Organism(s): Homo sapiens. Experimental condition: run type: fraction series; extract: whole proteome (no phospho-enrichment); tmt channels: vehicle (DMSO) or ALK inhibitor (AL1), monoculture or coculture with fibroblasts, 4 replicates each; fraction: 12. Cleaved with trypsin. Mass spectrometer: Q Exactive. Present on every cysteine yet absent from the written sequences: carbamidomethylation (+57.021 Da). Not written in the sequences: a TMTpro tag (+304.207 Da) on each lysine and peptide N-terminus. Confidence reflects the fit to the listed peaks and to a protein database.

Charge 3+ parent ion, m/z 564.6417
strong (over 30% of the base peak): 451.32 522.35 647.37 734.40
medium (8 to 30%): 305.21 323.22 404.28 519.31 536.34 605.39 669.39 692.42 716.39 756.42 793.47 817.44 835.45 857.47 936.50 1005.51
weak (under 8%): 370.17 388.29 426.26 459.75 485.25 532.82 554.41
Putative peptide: VDQSTTSM[+15.9949]AK
Est. probability: 0.99
Bonds covered: 9 of 9
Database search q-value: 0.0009
Protein: Inhibitor of nuclear factor kappa-B kinase-interacting protein (IKBIP, Q70UQ0)
Taxon: Homo sapiens
Residues whose order the peaks leave open: none
Annotation: 451.32 y1 +K, 522.35 y2 +A, 669.39 y3 +M[+15.9949], 756.42 y4 +S, 857.47 y5 +T, 404.28 b1 +V, 519.31 b2 +D, 647.37 b3 +Q, 734.40 b4 +S, 835.45 b5 +T, 936.50 b6 +T, 605.39 y3-64, 692.42 y4-64, 793.47 y5-64, 716.39 b4-18, 817.44 b5-18, 1005.51 b7-18, 305.21 whole tag